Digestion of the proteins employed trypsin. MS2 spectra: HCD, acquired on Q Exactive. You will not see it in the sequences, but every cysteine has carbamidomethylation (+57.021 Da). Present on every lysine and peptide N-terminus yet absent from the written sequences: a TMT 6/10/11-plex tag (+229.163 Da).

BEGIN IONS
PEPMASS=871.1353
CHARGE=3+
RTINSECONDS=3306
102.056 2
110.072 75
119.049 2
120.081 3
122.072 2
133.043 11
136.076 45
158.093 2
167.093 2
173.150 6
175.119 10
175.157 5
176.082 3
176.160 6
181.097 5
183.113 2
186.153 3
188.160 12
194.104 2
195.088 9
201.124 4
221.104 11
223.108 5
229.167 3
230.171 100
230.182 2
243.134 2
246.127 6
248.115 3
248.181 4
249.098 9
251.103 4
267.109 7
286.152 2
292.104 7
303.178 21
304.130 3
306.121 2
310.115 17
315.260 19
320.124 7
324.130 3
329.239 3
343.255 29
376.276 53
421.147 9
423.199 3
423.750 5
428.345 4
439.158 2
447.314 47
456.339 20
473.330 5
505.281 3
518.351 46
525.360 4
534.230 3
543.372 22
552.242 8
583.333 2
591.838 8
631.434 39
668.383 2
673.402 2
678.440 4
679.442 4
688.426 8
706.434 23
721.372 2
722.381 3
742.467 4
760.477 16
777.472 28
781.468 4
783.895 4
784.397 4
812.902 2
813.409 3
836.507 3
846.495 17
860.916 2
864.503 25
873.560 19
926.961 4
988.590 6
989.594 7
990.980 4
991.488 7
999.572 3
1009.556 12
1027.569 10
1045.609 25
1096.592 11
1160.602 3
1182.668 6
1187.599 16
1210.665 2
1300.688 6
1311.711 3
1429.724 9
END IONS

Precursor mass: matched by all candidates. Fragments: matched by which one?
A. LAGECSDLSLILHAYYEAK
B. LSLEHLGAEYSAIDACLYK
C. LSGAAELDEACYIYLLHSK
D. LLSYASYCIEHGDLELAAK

Answer: D

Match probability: 99%
Peak assignments:
* 376.276 = y1
* 447.314 = y2
* 518.351 = y3
* 631.434 = y4
* 760.477 = y5
* 873.560 = y6
* 988.590 = y7
* 1045.609 = y8
* 1182.668 = y9
* 591.838 = y9++
* 1311.711 = y10
* 343.255 = b1
* 456.339 = b2
* 543.372 = b3
* 706.434 = b4
* 777.472 = b5
* 864.503 = b6
* 1027.569 = b7
* 1187.599 = b8
* 1300.688 = b9
* 1429.724 = b10
* 783.895 = b11++
* 990.980 = b15++
* 742.467 = y5-H2O
* 784.397 = y12-NH3++
* 525.360 = b3-H2O
* 688.426 = b4-H2O
* 846.495 = b6-H2O
* 1009.556 = b7-H2O
* 860.916 = b13-H2O++
* 315.260 = a1
* 428.345 = a2
* 678.440 = a4
* 836.507 = a6
* 999.572 = a7
* 167.093 = internal HG-CO
* 183.113 = internal LS-H2O
* 195.088 = internal HG
* 201.124 = internal LS
* 223.108 = internal SY-CO
* 243.134 = internal IE
* 249.098 = internal EH-H2O
* 251.103 = internal SY
* 267.109 = internal EH
* 306.121 = internal EHG-H2O
* 310.115 = internal HGD
* 324.130 = internal EHG
* 423.199 = internal HGDL
* 439.158 = internal EHGD
* 102.056 = imm E
* 110.072 = imm H
* 133.043 = imm C(cam)
* 136.076 = imm Y
* 230.171 = intact tag
* 989.594 = y7 13C
* 991.488 = b15++ 13C